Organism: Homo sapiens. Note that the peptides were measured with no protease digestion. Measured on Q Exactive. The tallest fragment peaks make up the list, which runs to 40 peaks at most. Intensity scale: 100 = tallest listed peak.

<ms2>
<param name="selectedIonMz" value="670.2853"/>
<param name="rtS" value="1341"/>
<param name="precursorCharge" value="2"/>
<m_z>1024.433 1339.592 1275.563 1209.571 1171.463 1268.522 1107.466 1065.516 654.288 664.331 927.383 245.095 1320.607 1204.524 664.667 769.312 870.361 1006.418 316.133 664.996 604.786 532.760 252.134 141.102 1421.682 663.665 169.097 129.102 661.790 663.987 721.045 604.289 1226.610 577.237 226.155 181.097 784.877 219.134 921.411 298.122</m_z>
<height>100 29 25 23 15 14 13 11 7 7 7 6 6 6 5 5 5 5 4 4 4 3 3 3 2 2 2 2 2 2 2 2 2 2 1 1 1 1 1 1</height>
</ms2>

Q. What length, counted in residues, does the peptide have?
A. Residue count: 13.

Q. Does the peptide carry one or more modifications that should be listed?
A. Yes. Reportable: oxidation on M3.

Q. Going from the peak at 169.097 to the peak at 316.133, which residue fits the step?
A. The spacing comes out at 147.036. That corresponds to methionine (M) with oxidation, residue mass 147.035.

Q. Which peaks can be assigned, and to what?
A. 654.288 (y6), 769.312 (y7 +D), 870.361 (y8 +T), 927.383 (y9 +G), 1024.433 (y10 +P), 1171.463 (y11 +M(ox)), 1268.522 (y12 +P), 169.097 (b2 +AP), 316.133 (b3 +M(ox)), 1006.418 (y10-H2O), 1107.466 (y11-CH4SO), 577.237 (y11-H2O²⁺), 1204.524 (y12-CH4SO), 252.134 (b3-CH4SO), 298.122 (b3-H2O), 141.102 (a2), 245.095 (int PM(ox))

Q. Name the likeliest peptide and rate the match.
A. APM(ox)PGTDSSSRSM (almost certain, 99%)

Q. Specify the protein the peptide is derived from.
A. Ubiquitin-like protein 7 (UBL7, Q96S82), residues 200 to 212.

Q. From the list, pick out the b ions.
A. b2 and b3.

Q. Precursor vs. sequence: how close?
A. By calculation the m/z is 670.2845, which means an error of +1.2 ppm.